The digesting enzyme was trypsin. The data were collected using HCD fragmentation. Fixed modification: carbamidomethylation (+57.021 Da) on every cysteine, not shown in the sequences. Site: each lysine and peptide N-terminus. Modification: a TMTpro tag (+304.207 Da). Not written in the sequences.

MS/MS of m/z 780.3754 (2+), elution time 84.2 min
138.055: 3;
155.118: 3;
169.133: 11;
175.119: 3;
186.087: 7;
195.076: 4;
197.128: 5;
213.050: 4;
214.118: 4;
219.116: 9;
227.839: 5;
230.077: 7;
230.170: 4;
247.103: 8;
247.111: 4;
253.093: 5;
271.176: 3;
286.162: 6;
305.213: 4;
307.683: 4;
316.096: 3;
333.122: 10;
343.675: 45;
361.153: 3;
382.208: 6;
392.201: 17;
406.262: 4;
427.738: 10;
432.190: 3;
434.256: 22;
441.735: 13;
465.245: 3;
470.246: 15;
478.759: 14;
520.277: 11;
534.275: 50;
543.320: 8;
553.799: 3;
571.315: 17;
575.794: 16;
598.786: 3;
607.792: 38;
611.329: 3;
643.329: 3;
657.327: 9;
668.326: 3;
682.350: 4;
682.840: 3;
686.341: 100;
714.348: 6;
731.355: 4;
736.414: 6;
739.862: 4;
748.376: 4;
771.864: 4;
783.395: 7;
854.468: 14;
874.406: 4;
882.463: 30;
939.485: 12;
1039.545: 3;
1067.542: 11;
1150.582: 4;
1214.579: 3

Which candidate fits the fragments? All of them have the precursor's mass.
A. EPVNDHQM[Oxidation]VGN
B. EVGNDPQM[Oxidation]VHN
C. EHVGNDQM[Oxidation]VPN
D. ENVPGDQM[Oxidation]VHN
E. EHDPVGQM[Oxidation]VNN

Candidate E.

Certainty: 99%
Peak labels: int(PV-CO) (169.133) | int(GQ) (186.087) | int(PV) (197.128) | int(VN) (214.118) | int(M[Oxidation]V-CO) (219.116) | y2-NH3 (230.077) | y2 (247.103) | int(M[Oxidation]V) (247.111) | int(HD) (253.093) | cleaved tag (305.213) | int(GQM[Oxidation]) (333.122) | int(M[Oxidation]VN) (361.153) | int(PVGQ) (382.208) | a1 (406.262) | int(VGQM[Oxidation]) (432.190) | b1 (434.256) | b5++ (441.735) | b6++ (470.246) | b7++ (534.275) | a2 (543.320) | b2 (571.315) | b8-H2O++ (598.786) | b8++ (607.792) | b9++ (657.327) | b3-H2O (668.326) | b3 (686.341) | b10++ (714.348) | prec-CH4SO++ (748.376) | prec-NH3++ (771.864) | b4 (783.395) | a5 (854.468) | y8 (874.406) | b5 (882.463) | b6 (939.485) | a7 (1039.545) | b7 (1067.542) | b8-CH4SO (1150.582) | b8 (1214.579)